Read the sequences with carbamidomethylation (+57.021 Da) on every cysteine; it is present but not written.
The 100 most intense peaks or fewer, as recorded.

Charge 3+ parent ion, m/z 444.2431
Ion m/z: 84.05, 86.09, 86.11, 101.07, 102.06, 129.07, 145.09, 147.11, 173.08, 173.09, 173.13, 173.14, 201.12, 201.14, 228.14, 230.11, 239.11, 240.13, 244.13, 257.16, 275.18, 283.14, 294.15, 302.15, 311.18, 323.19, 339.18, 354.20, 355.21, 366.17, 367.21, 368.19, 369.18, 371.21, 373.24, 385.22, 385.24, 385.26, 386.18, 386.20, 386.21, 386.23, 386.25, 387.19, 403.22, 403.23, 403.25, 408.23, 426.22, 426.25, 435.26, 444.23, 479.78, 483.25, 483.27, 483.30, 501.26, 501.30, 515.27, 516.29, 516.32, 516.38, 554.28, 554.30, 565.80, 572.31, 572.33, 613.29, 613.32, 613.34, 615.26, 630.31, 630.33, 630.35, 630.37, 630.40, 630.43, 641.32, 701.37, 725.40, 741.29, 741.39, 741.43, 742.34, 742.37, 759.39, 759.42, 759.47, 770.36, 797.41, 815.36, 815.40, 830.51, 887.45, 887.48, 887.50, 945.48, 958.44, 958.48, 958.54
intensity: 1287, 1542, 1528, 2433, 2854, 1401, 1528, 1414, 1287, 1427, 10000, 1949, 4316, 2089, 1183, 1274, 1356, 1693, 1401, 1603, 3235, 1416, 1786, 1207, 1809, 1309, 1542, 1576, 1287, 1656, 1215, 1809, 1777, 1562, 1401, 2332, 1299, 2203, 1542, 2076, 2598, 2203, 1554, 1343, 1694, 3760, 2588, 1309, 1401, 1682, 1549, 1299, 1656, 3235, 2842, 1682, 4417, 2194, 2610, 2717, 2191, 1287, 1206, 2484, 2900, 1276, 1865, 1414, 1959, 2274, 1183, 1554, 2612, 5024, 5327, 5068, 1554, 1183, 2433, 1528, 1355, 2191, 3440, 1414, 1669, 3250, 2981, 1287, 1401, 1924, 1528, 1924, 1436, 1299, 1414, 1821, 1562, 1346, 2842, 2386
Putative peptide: TVTAAGAENIQQK
Confidence: 0.99
Elemental formula: C55H95N17O21; Theoretical neutral mass: 1329.6888 Da; Mass error: +14.0 ppm; Matched intensity: 40%; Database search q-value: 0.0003; Observed mass: 1329.707 Da; Residues whose order the peaks leave open: T1-V2
Assigned peaks: 147.11 y1, 275.18 y2, 403.23 y3, 516.32 y4, 630.35 y5, 759.39 y6, 887.45 y8, 958.48 y9, 515.27 y10(2+), 565.80 y11(2+), 201.12 b2, 501.26 b6, 572.31 b7, 701.37 b8, 815.40 b9, 257.16 y2-H2O, 385.22 y3-H2O, 386.21 y3-NH3, 613.32 y5-NH3, 741.39 y6-H2O, 742.37 y6-NH3, 355.21 b4-H2O, 426.25 b5-H2O, 483.25 b6-H2O, 554.30 b7-H2O, 797.41 b9-H2O, 173.13 a2, 444.23 parent(3+), 84.05 immonium E-H2O, 86.09 immonium L/I, 102.06 immonium E

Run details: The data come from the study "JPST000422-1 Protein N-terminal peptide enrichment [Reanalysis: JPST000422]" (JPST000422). HEK293T lysate in PTS buffer, TrypN digestion, SDB StageTip desalting; SCX HPLC (BioIEX) KCl gradient at pH 2.6, 1-min fractions; C18 nanoLC-MS/MS on Orbitrap Fusion Lumos, HCD top10. Sample details: run type: fraction series; organism: Homo sapiens; strain: HEK293T; material: cells; extract: TrypN digest, SCX salt gradient fractionation; fraction: SCX fraction 18. Enzyme used for proteolysis: trypsin. These spectra were measured on Orbitrap Fusion Lumos.